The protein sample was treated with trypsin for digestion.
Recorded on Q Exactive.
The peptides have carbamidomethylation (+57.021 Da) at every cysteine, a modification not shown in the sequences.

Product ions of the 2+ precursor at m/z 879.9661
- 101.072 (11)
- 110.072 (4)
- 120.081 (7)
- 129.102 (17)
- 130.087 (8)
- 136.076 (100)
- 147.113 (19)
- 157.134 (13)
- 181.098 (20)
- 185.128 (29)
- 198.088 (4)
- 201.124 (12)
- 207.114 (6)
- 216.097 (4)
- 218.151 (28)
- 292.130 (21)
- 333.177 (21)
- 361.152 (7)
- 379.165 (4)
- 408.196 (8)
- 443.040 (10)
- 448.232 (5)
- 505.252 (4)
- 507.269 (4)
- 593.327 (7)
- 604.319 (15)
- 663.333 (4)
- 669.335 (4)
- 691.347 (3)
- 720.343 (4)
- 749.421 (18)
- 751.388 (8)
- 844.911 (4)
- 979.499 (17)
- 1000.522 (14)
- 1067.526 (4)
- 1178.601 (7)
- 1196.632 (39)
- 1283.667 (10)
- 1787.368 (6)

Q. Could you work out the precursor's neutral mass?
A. Neutral mass = 2 × (m/z − 1.00728) = 1757.918 Da.

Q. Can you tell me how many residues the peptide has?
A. It has 17 residues.

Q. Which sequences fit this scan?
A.
#1 IAYQSPVGGHGVFIDAK - very strong, 99%

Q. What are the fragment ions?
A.
| m/z | ion |
|---|---|
| 101.072 | immonium Q |
| 110.072 | immonium H |
| 120.081 | immonium F |
| 129.102 | y1-H2O |
| 130.087 | y1-NH3 |
| 136.076 | immonium Y |
| 147.113 | y1 |
| 157.134 | a2 |
| 185.128 | b2 |
| 198.088 | internal-QS-H2O |
| 201.124 | y2-NH3 |
| 216.097 | internal-QS |
| 218.151 | y2 |
| 292.130 | internal-YQ |
| 333.177 | y3 |
| 448.232 | internal-PVGGH |
| 505.252 | internal-PVGGHG |
| 593.327 | y5 |
| 749.421 | y7 |
| 1000.522 | y10 |
| 1067.526 | b11 |
| 1196.632 | y12 |
| 1283.667 | y13 |

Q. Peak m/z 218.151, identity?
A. It is y2 at m/z 218.151: the last 2 residues (AK), charge 1+.

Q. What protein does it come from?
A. Tryptophanase (tnaA, A0AAE6M6Z0, Treponema phagedenis), residues 336 to 352.